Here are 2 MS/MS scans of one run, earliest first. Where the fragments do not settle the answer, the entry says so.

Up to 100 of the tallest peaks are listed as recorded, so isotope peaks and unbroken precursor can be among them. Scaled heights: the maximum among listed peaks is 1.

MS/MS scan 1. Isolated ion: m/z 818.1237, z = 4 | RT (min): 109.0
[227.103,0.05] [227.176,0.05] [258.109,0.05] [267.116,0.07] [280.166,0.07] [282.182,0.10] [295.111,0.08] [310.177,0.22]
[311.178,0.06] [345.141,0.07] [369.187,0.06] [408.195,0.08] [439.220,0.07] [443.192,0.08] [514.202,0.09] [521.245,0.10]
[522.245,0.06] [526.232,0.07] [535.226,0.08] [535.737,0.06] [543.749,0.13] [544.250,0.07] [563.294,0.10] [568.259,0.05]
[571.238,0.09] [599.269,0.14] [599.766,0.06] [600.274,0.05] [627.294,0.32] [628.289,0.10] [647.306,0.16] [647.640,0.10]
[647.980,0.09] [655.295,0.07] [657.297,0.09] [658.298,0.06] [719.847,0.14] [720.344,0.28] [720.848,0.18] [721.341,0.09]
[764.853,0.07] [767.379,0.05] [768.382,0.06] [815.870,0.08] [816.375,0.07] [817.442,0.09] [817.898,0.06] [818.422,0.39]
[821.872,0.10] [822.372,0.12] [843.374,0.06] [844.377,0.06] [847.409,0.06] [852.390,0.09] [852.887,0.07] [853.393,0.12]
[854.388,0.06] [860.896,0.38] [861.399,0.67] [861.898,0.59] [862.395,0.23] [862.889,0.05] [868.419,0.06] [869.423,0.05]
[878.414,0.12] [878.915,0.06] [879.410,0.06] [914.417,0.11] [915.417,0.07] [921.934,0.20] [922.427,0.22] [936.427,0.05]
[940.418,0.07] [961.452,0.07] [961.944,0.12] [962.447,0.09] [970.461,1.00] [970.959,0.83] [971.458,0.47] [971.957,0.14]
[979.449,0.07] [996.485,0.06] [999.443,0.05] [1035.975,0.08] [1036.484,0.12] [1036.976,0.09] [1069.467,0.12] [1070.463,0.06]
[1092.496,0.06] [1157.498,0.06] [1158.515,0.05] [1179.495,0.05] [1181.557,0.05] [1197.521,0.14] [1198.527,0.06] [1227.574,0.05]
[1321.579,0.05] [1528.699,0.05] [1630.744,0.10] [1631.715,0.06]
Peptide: M[+15.9949]AASHLPESEQMPSLNSMEQRELSEEYK at M+2
Estimated confidence: very likely, 95%
Close rivals: MAASH[+15.9949]LPESEQMPSLNSMEQRELSEEYK at M+2 - long shot, 5%
Modifications: oxidation on M1
Cleavages seen: 17 of 27
Protein match: Vitellogenin-2 (vit-2, P05690)
Species: Caenorhabditis elegans
Interpreted peaks (top candidate):
227.103 → internal-PE
258.109 → internal-EQ
310.177 → y2
311.178 → y2 M+1
345.141 → internal-SEQ
439.220 → y3
514.202 → b5
526.232 → b10-18^2+
535.226 → b10^2+
563.294 → b6-64
568.259 → y4
571.238 → internal-PESEQ
599.269 → b11^2+
599.766 → b11^2+ M+1
600.274 → b11^2+ M+2
627.294 → b6
647.306 → y16^3+
647.640 → y16^3+ M+1
647.980 → y16^3+ M+2
655.295 → y5
764.853 → y12^2+
768.382 → y6
821.872 → y13^2+
822.372 → y13^2+ M+1
853.393 → b8
861.399 → b16-18^2+
861.898 → b16-18^2+ M+1
862.395 → b16-18^2+ M+2
862.889 → b16-18^2+ M+3
878.414 → y14^2+
878.915 → y14^2+ M+1
879.410 → y14^2+ M+2
921.934 → y15^2+
940.418 → b9
961.452 → y16-18^2+
961.944 → y16-17^2+
962.447 → y16-17^2+ M+1
970.461 → y16^2+
970.959 → y16^2+ M+1
971.458 → y16^2+ M+2
971.957 → y16^2+ M+3
1035.975 → y17^2+
1036.484 → y8-17
1069.467 → b10
1070.463 → b10 M+1
1179.495 → b11-18
1181.557 → y9
1197.521 → b11
1198.527 → b11 M+1
1528.699 → y12

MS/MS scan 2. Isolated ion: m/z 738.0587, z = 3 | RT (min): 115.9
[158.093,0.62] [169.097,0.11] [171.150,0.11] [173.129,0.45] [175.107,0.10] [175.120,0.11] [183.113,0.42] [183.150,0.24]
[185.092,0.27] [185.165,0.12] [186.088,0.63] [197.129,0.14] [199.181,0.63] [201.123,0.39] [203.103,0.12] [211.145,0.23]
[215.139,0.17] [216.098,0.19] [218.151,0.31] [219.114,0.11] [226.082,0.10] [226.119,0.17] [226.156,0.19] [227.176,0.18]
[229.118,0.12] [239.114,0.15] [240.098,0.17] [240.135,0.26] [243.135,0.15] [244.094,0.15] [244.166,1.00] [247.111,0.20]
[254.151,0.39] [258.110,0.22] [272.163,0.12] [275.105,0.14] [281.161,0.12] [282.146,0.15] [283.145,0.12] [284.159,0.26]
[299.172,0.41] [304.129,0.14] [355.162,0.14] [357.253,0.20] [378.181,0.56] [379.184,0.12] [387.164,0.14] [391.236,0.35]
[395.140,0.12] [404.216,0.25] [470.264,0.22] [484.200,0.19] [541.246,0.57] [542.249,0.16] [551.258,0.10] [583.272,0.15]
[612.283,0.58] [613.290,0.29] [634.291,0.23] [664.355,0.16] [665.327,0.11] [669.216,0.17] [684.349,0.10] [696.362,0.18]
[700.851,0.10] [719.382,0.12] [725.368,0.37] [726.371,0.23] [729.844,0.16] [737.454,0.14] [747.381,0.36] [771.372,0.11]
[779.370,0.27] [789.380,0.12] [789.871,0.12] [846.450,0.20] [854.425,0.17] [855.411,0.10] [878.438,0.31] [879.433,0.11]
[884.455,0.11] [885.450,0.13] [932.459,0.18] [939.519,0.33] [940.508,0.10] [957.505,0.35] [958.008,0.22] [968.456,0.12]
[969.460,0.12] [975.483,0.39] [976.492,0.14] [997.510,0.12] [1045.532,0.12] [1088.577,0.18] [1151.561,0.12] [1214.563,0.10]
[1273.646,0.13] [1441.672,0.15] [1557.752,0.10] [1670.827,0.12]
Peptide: NALPDH[+57.0215]VQIVEPQEEVLPK
Estimated confidence: long shot, 30%
Close rivals: other - likely, 70%
Interpreted peaks:
158.093 → a2
186.088 → b2
226.156 → y2-18
244.166 → y2
281.161 → b3-18
282.146 → b3-17
299.172 → b3
355.162 → internal-EPQ
357.253 → y3
470.264 → y8^2+
583.272 → internal-PQEEV
634.291 → internal-PDH[+57.0215]VQ
696.362 → internal-PQEEVL
747.381 → internal-PDH[+57.0215]VQI
932.459 → b8
939.519 → y8
957.505 → y16^2+
958.008 → y16^2+ M+1
1045.532 → b9
1273.646 → b11

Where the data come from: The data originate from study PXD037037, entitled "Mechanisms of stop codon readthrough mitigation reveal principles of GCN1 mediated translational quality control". The study's record names Caenorhabditis elegans and Homo sapiens. Worm lysates were used for GFP-Trap or UV-crosslinked biotinylated-probe mRNA pull-down. Bound proteins were digested on-bead with the iST kit (trypsin) and measured label-free on a Q Exactive HF. The digestion used trypsin. Run on Q Exactive HF, fragmented with HCD.